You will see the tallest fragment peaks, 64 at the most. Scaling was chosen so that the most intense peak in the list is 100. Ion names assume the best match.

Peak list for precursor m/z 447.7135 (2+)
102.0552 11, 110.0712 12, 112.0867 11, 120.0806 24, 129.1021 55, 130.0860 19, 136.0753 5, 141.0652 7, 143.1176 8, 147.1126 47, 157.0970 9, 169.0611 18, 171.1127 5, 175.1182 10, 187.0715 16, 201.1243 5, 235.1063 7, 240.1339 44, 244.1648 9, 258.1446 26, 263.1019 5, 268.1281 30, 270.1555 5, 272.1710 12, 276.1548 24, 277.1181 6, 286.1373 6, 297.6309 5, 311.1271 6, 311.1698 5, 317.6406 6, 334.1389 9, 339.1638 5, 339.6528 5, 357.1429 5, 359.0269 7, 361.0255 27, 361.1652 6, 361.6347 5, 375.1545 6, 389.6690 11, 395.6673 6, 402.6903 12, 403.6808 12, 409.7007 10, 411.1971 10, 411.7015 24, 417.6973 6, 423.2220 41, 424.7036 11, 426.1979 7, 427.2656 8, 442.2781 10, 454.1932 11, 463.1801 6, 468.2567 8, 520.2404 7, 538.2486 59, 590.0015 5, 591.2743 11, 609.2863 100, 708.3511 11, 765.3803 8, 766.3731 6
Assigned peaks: y1 +K at 147.1126; y2 +Q[Deamidated] at 276.1548; y3 +F at 423.2220; y4 +D at 538.2486; y5 +A at 609.2863; y6 +V at 708.3511; y7 +G at 765.3803; b2 +EG at 187.0715; b3 +V at 286.1373; y1-H2O at 129.1021; y1-NH3 at 130.0860; y4-H2O at 520.2404; y5-H2O at 591.2743; b2-H2O at 169.0611; b3-H2O at 268.1281; b4-H2O at 339.1638; b5-H2O at 454.1932; a1 at 102.0552; a3 at 258.1446; internal VA-CO at 143.1176; internal GV at 157.0970; internal VA at 171.1127; internal DF-CO at 235.1063; internal DF at 263.1019; internal FQ[Deamidated] at 277.1181; internal ADF at 334.1389; internal ADFQ[Deamidated] at 463.1801; immonium F at 120.0806
Peptide candidates:
1) EGVADFQ[Deamidated]K | high
Chemical formula: C39H59N9O15 | Theoretical neutral mass: 893.4131 Da | Precursor error: -0.7 ppm | Share of listed intensity explained: 63% | Backbone bonds with an ion: 7 of 7 | Protein match: Cobalt transporter (GXM18_01100, A0ABX6J5K9) | Order not shown by the fragments: none

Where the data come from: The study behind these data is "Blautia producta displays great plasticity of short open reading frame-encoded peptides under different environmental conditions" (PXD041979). The sample material stems from Blautia producta ATCC 27340 = DSM 2950. Sample details: strain: DSM 2950; genome: CP039126; material: cells; time: exponential phase; medium: YCFA; extract: low-molecular-weight fraction, basic depletion (ACN/TEAB). Cleaved with trypsin. Fragmentation type: HCD.